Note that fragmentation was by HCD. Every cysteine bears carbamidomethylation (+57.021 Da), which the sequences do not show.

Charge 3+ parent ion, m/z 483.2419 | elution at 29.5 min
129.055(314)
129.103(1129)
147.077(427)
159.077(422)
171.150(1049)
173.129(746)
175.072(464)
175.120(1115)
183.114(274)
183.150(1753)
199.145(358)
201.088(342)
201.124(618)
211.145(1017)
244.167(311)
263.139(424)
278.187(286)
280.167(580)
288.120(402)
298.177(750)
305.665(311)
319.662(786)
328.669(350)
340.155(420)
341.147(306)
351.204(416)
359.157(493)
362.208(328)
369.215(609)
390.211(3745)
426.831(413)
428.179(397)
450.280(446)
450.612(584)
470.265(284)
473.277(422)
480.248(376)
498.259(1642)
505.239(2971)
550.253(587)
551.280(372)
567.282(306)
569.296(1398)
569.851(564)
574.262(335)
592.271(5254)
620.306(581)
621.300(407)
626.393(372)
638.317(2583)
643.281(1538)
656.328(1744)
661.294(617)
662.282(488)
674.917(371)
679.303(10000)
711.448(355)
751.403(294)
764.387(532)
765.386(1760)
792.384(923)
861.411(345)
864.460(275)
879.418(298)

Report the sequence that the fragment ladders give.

The precursor appears at m/z 483.2419 with charge 3+; its neutral mass is 1446.704 Da.

y series, read from the C-terminus, beginning at water plus a proton (19.018):
y1 175.120: +156.102 = R
y3 390.211: +215.091 = a mass that would fit N + T, or Q + S
y4 505.239: +115.028 = D
y5 592.271: +87.032 = S
y6 679.303: +87.032 = S
y7 792.384: +113.081 = L/I
y8 879.418: +87.034 = S
Interval from the last y ion to the full peptide (MH+): 568.29 = a gap, not read here

From a start of one proton (1.007), the b ions read from the N-terminal end:
b2 211.145: +210.138 = a mass that would fit L/I + P
b3 298.177: +87.032 = S
b4 369.215: +71.038 = A
b5 498.259: +129.044 = E
b6 569.296: +71.037 = A
b7 656.328: +87.032 = S

Sequence with mass gaps: [210.138 Da]SAEASLSSD[215.091 Da]R. L is written for L/I.

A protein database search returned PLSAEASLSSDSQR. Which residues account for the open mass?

The gap of 210.138 is PL, calculated 210.137.
The gap of 215.091 is SQ, calculated 215.091.
The whole peptide comes to 1446.695 Da, against 1446.704 measured.

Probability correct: 0.99
Explained peaks: 147.08 = int. SS-CO, 159.08 = int. SA, 173.13 = int. LS-CO, 175.07 = int. SS, 175.12 = y1, 183.11 = int. LS-H2O, 183.15 = a2, 201.09 = int. AE, 201.12 = int. LS, 211.15 = b2, 280.17 = b3-H2O, 288.12 = int. SAE, 298.18 = b3, 340.16 = y6²⁺, 351.20 = b4-H2O, 359.16 = int. SAEA, 369.22 = b4, 390.21 = y3, 470.27 = a5, 480.25 = b5-H2O, 498.26 = b5, 505.24 = y4, 551.28 = b6-H2O, 569.30 = b6, 574.26 = y5-H2O, 592.27 = y5, 638.32 = b7-H2O, 656.33 = b7, 661.29 = y6-H2O, 662.28 = y6-NH3, 679.30 = y6, 751.40 = b8-H2O, 792.38 = y7, 861.41 = y8-H2O, 879.42 = y8